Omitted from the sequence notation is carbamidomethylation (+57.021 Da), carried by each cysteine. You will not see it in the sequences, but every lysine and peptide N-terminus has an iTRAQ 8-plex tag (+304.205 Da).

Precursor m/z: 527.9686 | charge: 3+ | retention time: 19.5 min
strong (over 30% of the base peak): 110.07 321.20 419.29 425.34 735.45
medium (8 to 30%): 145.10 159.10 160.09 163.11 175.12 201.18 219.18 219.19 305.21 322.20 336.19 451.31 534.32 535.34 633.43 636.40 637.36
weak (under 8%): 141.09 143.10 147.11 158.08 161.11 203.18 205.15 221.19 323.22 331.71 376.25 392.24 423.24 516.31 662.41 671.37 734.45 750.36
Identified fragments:
451.31  y1
636.40  y4
376.25  b1
534.32  b3
671.37  b4
336.19  b4 2+
516.31  b3-H2O
110.07  imm H
305.21  tag ion
Proposed sequence: ASAHFQGGAK
Certainty: 0.99
Runners-up: none in contention
Molecular formula: C56[13C]14H112N20[15N]2O19
Mass error: -2.8 ppm
Explained intensity: 21%
Bonds covered: 5 of 9
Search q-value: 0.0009

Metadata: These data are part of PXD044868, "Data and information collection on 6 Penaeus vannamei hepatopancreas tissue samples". Origin (species): Penaeus vannamei. Sample conditions: material: hepatopancreas; treatment: white spot syndrome virus infection; time: 12 h post infection. The digesting enzyme was trypsin. Data were collected on Q Exactive HF.